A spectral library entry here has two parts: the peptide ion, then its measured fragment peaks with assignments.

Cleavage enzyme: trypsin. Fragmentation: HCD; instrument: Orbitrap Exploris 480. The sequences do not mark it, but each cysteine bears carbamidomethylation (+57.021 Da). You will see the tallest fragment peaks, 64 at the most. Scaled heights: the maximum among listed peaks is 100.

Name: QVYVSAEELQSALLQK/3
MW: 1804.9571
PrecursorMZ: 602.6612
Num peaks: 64
101.0708 47 a1
102.0548 92 immonium E
104.0527 19
120.0806 56
129.1021 64 y1-H2O
130.0862 30 y1-NH3
136.0754 59 immonium Y
143.1176 28
147.1125 63 y1
157.1332 28 int(AL-CO)
159.0768 13 int(SA)
169.1332 13
171.1126 14
173.1281 20
175.1190 15
183.1127 19
185.1282 24 int(AL)
186.1232 74
187.1440 47
197.1280 23
200.1389 60 a2
201.1235 21
214.1181 47
215.1394 34
228.1339 37 b2
242.1498 36 int(LQ)
244.0934 15
258.1432 22 y2-NH3
259.0908 15 int(EE)
260.1965 18
272.1595 25 int(SAL)
275.1719 27 y2
385.2380 21
388.2536 29 y3
391.1973 18 b3
473.2424 20 b4-NH3
490.2696 18 b4
501.3392 24 y4
559.2851 15 b5-H2O
572.3773 31 y5
597.3232 15
630.3237 17 b6-H2O
648.3335 15 b6
659.4091 100 y6
725.4075 14
725.9004 15
741.4067 16
750.3521 22
759.3630 16 b7-H2O
769.4521 16 y7-H2O
770.4408 45 y7-NH3
777.3766 28 b7
787.4677 72 y7
797.9479 18
818.3837 14
888.3903 21
900.5634 21
906.4158 45 b8
944.4659 21
976.5041 20
989.6111 18
991.5315 14
995.5584 14
1082.5934 24
Posterior probability: 90%
Other candidates: QVYVSAEEIQSALLQK [10%]